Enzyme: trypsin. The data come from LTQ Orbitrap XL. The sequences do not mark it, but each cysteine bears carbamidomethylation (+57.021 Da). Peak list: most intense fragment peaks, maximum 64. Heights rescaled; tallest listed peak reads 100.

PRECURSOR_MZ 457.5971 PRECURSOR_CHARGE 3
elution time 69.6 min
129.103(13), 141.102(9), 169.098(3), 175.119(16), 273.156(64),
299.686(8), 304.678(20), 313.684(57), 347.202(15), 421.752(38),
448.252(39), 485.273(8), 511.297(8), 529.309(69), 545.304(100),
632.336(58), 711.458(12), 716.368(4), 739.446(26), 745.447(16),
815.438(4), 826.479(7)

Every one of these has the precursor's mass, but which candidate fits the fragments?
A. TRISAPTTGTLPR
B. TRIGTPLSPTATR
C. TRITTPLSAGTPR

B fits best.

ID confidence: 99%
Fragment ions: {"y(1)+": 175.119, "y(5)++": 273.156, "b(6)-H2O++": 304.678, "b(6)++": 313.684, "y(3)+": 347.202, "y(4)+": 448.252, "b(5)-H2O+": 511.297, "b(5)+": 529.309, "y(5)+": 545.304, "y(6)+": 632.336, "b(7)+": 739.446, "b(8)+": 826.479}